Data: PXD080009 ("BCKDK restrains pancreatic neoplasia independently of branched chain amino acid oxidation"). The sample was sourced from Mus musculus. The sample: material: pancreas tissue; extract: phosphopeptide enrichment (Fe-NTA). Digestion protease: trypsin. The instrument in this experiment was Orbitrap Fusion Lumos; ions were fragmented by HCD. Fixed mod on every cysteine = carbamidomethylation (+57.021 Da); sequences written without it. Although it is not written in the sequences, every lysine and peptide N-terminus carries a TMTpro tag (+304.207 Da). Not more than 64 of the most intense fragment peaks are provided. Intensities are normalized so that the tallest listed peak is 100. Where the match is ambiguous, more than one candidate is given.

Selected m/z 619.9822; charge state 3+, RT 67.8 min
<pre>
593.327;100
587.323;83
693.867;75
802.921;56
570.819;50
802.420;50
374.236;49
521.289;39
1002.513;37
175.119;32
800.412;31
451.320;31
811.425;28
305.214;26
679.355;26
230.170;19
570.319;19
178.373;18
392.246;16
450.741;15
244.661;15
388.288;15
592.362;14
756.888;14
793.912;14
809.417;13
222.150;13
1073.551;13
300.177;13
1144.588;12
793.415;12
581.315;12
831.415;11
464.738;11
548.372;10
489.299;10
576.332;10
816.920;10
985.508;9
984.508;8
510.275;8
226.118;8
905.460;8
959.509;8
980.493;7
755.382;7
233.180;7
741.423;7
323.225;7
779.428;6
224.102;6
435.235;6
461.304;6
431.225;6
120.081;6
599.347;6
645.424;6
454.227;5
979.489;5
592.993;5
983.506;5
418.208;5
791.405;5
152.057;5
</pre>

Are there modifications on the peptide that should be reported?
Yes, report phosphorylation on S1.

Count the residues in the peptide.
13 residues.

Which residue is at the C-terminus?
Arginine, symbol R.

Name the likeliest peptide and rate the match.
S[Phospho]PQAAPSRPFPYR
Assignment confidence: high

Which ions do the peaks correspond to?
175.119 = y(1); 435.235 = y(3); 679.355 = y(5); 510.275 = y(8)(2+); 581.315 = y(10)(2+); 693.867 = y(12)(2+); 418.208 = y(3)-NH3; 905.460 = y(7)-NH3; 1002.513 = y(8)-NH3; 1073.551 = y(9)-NH3; 1144.588 = y(10)-NH3; 599.347 = b(3)-H3PO4; 741.423 = b(5)-H3PO4; 587.323 = parent-H3PO4(3+); 120.081 = Imm-F; 305.214 = whole tag